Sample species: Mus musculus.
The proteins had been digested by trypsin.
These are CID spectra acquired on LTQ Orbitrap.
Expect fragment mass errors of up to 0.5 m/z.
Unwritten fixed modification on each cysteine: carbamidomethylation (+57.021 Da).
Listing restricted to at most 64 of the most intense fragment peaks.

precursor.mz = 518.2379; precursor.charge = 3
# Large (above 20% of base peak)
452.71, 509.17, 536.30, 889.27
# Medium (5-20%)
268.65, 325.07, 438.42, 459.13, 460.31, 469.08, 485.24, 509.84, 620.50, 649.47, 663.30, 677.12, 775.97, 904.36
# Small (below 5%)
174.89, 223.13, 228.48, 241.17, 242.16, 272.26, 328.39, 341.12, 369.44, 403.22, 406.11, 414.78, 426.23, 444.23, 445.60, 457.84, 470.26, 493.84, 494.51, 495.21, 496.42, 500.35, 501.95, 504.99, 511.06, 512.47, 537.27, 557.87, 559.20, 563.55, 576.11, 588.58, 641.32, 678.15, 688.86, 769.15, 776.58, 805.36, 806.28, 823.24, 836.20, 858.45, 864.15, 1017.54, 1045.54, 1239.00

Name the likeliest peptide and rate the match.
KAQMCADVLPS(+79.97)PR
Confidence in the match: 0.99
Alternatives: none

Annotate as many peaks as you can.
536.30 = y4, 509.17 = b9^2, 452.71 = b8^2, 904.36 = b8, 268.65 = y4^2, 438.42 = y4-98, 649.47 = y5, 1017.54 = b9, 341.12 = y3-98, 272.26 = y2, 557.87 = b10^2, 512.47 = precursor-18^3, 403.22 = b7^2, 328.39 = b3, 537.27 = y4 iso1, 805.36 = b7

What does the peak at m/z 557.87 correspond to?
m/z 557.87 is due to b10^2, that is, the first 10 residues (KAQMCADVLP), charge 2+.